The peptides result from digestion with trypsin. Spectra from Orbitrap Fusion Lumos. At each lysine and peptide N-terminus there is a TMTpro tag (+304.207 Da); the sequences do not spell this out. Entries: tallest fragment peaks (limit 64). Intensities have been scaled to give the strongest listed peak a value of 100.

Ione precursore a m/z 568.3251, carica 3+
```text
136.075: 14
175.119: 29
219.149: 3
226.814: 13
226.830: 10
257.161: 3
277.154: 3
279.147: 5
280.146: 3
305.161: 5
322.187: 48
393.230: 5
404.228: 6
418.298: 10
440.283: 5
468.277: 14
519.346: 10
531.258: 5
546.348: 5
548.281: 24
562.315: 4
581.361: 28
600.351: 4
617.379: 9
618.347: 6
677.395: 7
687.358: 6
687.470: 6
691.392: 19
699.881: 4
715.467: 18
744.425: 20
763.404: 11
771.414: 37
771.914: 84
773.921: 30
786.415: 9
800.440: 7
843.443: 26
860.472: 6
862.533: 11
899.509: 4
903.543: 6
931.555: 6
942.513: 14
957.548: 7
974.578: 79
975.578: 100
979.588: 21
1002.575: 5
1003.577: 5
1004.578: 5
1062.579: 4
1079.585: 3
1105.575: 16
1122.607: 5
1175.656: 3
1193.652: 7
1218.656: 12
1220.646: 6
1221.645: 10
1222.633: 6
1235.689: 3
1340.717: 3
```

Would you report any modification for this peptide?
Modifications to report: none.

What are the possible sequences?
1. YLYVGVRPEFR	99%

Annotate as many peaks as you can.
m/z 322.187: y2
m/z 175.119: y1
m/z 581.361: b2
m/z 843.443: y7-NH3
m/z 548.281: y4
m/z 744.425: b3
m/z 691.392: b9++
m/z 1105.575: y9-NH3
m/z 468.277: b1
m/z 942.513: y8-NH3
m/z 136.075: Imm-Y
m/z 1218.656: y10-NH3
m/z 860.472: y7
m/z 618.347: y10++
m/z 687.358: y5-NH3
m/z 1122.607: y9
m/z 440.283: a1
m/z 305.161: y2-NH3
m/z 531.258: y4-NH3
m/z 562.315: precursor-H2O+++
m/z 1235.689: y10

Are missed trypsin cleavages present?
No, none.

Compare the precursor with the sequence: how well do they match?
Calc. m/z 568.3248, error +0.4 ppm.

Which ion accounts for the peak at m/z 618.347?
Assignment for m/z 618.347: y10++, i.e. the last 10 residues (LYVGVRPEFR), charge 2+.

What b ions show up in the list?
b1, b2, b3 and b9.